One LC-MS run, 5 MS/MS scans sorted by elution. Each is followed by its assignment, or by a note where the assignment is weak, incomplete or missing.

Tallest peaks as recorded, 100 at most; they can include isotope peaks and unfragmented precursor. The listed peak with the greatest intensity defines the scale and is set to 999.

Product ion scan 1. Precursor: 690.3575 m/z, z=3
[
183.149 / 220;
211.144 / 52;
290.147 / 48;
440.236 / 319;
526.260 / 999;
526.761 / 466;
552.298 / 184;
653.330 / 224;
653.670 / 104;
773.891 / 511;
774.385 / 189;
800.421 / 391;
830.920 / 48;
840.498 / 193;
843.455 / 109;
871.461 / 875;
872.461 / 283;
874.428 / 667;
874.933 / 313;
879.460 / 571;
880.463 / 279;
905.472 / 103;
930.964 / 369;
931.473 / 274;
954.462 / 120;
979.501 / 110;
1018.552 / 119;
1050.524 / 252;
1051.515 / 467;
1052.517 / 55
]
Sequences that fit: {"LTRTEAGAAFGNPMVYLEK at M+1": "probable"}
Chemical formula: C92H146N24O28S
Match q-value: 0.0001
Source protein: Biotin carboxylase (accC, Q88QD6)
Species: Pseudomonas putida
Measured neutral mass: 2068.051 Da (M+1 peak)
Marked peaks: internal-AAF (290.147), y(7) 2+ (440.236), y(4) (552.298), b(8) (800.421), b(9) (871.461), b(9) M+1 (872.461), y(7) (879.460), y(7) M+1 (880.463), y(9) (1050.524)

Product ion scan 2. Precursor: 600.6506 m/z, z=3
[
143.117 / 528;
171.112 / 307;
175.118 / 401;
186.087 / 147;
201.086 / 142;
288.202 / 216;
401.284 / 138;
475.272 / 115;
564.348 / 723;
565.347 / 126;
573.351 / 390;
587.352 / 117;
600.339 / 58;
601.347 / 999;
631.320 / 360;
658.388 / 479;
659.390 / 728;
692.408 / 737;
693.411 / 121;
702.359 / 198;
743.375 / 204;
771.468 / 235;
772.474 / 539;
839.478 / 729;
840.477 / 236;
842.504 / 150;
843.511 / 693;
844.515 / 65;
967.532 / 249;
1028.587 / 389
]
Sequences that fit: {"NKMTGVAEQFQYILR at M+2": "secure"}
Chemical formula: C80H128N22O23S
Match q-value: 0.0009
Source protein: Ribonucleoside-diphosphate reductase subunit beta (nrdB, Q88NN0)
Species: Pseudomonas putida
Measured neutral mass: 1798.930 Da (M+2 peak)
Marked peaks: internal-VA-CO (143.117), internal-VA (171.112), y(1) (175.118), internal-AE (201.086), y(2) (288.202), y(3) (401.284), y(4) (564.348), y(4) M+1 (565.347), b(6) (631.320), y(5) (692.408), y(5) M+1 (693.411), b(7) (702.359), y(6) (839.478), y(6) M+1 (840.477), y(7) (967.532)

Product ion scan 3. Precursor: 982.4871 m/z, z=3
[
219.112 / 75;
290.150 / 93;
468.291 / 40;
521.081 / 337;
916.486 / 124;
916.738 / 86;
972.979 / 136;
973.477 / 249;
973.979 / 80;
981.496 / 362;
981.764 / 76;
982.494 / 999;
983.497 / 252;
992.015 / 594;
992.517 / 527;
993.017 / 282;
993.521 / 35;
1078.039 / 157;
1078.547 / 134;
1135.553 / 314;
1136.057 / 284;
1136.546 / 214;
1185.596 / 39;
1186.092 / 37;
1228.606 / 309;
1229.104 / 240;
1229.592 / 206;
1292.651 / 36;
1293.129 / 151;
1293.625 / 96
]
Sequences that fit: {"AFAAGASVDGDPAGVVLTC[Carbamidomethyl]DALDRPTLER at M+1": "probable"}
Chemical formula: C125H202N36O44S
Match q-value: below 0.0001
Source protein: Diaminopimelate decarboxylase (lysA-I, Q88L58)
Species: Pseudomonas putida
Measured neutral mass: 2944.439 Da (M+1 peak)
Marked peaks: b(2) (219.112), b(3) (290.150), internal-RPTL (468.291), y(18) 2+ (992.015), y(18) 2+ M+1 (992.517), y(18) 2+ M+2 (993.017), y(18) 2+ M+3 (993.521), y(20) 2+ (1078.039), y(20) 2+ M+1 (1078.547), y(21) 2+ (1135.553), y(21) 2+ M+1 (1136.057), y(23) 2+ (1228.606), y(23) 2+ M+1 (1229.104), y(25) 2+ (1292.651)

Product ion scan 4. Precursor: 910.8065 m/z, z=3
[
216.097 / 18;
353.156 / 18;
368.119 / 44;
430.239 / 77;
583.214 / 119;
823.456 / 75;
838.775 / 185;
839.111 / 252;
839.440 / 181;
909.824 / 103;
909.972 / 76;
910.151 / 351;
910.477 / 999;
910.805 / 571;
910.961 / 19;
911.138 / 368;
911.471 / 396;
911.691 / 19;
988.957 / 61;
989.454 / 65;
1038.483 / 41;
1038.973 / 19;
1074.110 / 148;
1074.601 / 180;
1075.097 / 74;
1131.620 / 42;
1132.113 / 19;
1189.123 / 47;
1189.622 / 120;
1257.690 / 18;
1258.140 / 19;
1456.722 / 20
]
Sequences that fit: {"SQHDDPLLDSLLSLC[Carbamidomethyl]VLHQKPASR at M+1": "probable"}
Chemical formula: C117H193N35O38S
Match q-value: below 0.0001
Source protein: Toxin secretion ATP-binding protein (paxB, Q88RG3)
Species: Pseudomonas putida
Measured neutral mass: 2729.398 Da (M+1 peak)
Marked peaks: b(2) (216.097), b(3) (353.156), internal-HDD (368.119), y(4) (430.239), b(5) (583.214), y(7) (823.456), y(22) 3+ (838.775), y(22) 3+ M+1 (839.111), y(22) 3+ M+2 (839.440), parent 3+ (910.477), parent 3+ M+1 (910.805), parent 3+ M+2 (911.138), parent 3+ M+3 (911.471), y(19) 2+ (1074.110), y(20) 2+ (1131.620), y(20) 2+ M+1 (1132.113), y(21) 2+ (1189.123), y(21) 2+ M+1 (1189.622)

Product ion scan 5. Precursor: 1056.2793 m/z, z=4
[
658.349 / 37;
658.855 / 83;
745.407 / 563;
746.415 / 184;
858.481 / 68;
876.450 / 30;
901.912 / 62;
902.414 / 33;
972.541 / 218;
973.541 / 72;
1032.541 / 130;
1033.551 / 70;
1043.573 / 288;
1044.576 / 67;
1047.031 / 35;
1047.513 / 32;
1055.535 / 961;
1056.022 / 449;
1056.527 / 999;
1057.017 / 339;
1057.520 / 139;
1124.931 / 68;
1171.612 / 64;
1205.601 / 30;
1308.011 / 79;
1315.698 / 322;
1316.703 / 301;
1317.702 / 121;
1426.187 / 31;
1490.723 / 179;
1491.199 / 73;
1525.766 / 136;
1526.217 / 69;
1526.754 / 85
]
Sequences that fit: {"SNDEEFESPLRGLDNVILTPHIGGSTAEAQANIGLEVAEK at M+1": "uncertain", "SN[Deamidated]DEEFESPLRGLDNVILTPHIGGSTAEAQANIGLEVAEK": "outside chance", "SNDEEFESPLRGLDN[Deamidated]VILTPHIGGSTAEAQANIGLEVAEK": "outside chance"}
The 1 Da shift has two readings: isotope or deamidation.
Measured neutral mass: 4221.088 Da (M+1 peak)
Marked peaks, taking the likeliest candidate: y(7) (745.407), y(7) M+1 (746.415), y(8) (858.481), b(16) 2+ (901.912), b(16) 2+ M+1 (902.414), y(9) (972.541), y(9) M+1 (973.541), y(10) (1043.573), y(10) M+1 (1044.576), parent 4+ (1056.022), y(11) (1171.612), b(29) 2+ (1525.766)

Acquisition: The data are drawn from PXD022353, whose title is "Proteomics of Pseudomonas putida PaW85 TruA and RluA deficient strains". This one is from Pseudomonas putida KT2440. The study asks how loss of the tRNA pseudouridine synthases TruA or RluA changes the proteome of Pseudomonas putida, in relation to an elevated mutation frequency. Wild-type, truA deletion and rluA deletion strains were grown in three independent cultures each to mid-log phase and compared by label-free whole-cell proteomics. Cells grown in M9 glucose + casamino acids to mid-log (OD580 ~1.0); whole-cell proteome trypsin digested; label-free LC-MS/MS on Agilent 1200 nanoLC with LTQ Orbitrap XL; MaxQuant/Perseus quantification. Sample details: strain: PaW85 (KT2440 isogenic); material: whole cells; genotype: truA deletion; medium: M9 glucose + casamino acids; time: mid-log phase. The digest was prepared with trypsin. The mass spectrometer used for acquisition was LTQ Orbitrap XL.